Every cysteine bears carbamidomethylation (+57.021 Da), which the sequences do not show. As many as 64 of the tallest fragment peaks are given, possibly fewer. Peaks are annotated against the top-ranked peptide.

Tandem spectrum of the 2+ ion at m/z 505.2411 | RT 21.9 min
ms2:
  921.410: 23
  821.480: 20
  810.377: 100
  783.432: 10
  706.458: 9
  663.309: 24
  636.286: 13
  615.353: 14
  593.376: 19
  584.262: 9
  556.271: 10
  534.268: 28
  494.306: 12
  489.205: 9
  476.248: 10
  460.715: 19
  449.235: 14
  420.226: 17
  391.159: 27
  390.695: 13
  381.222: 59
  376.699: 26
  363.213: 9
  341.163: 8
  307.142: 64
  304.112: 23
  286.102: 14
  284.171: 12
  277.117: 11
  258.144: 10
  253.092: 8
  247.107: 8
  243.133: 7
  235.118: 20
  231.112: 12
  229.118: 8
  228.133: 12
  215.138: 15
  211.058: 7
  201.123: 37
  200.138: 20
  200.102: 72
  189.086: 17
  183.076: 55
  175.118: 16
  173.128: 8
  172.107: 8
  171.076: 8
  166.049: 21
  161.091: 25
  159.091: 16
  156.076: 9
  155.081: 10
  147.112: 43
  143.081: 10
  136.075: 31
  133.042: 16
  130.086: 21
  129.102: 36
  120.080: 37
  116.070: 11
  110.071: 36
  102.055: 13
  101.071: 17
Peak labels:
mz,ion
147.112,y1+ +K
307.142,y2+ +C
420.226,y3+ +L
534.268,y4+ +N
663.309,y5+ +E
810.377,y6+ +F
200.102,b2+ +AQ
129.102,y1-H2O+
130.086,y1-NH3+
921.410,y7-NH3+
460.715,y7-H2O++
183.076,b2-NH3+
172.107,a2+
391.159,internal FEN
101.071,immonium Q
102.055,immonium E
120.080,immonium F
133.042,immonium C(cam)
Sequence: AQFENLCK (99%)
Monoisotopic mass: 1008.4699 Da | Precursor mass error: -2.2 ppm | Matched intensity: 47% | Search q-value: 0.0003 | Order taken from the database: A1-Q2

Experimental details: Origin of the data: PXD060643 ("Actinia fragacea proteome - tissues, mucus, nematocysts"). The biological source of the sample is Actinia fragacea. Proteolytic enzyme: trypsin. Fragmentation by HCD; spectra measured on Q Exactive HF.